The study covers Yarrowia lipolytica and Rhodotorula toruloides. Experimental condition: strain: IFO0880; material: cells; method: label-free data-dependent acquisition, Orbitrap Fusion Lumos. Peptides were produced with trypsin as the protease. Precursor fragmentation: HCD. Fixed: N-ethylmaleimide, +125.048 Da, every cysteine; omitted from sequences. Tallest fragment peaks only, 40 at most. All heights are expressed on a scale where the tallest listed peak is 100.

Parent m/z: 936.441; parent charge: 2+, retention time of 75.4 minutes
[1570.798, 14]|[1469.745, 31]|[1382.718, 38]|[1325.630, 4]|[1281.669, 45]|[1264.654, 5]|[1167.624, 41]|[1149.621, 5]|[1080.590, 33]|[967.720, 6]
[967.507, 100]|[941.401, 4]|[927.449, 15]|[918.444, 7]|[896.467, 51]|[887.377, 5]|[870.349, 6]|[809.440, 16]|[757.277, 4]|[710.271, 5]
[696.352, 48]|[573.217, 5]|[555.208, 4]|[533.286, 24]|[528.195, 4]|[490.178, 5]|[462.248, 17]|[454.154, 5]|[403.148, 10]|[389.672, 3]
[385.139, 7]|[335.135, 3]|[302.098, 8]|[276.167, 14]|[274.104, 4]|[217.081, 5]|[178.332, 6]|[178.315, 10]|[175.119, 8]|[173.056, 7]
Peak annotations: 173.06: b2+, 175.12: y1+, 274.10: a3+, 276.17: y2+, 302.10: b3+, 385.14: b4-H2O+, 403.15: b4+, 462.25: y3+, 490.18: b5+, 533.29: y4+, 573.22: b6-H2O+, 696.35: y5+, 809.44: y6+, 887.38: b9-H2O+, 896.47: y7+, 927.45: parent-H2O++, 967.51: y8+, 1080.59: y9+, 1149.62: y10-H2O+, 1167.62: y10+, 1264.65: y11-NH3+, 1281.67: y11+, 1382.72: y12+, 1469.75: y13+, 1570.80: y14+
Call: GN(deam)ETSTNSIASIYAWTR (confident, 98%)
PTMs: deamidation on N2
Molecular formula: C80H122N22O30
Calculated mass: 1870.8697 Da
Intensity explained: 88%
Bonds covered: 15 of 16
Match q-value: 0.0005
Neutral mass: 1870.867 Da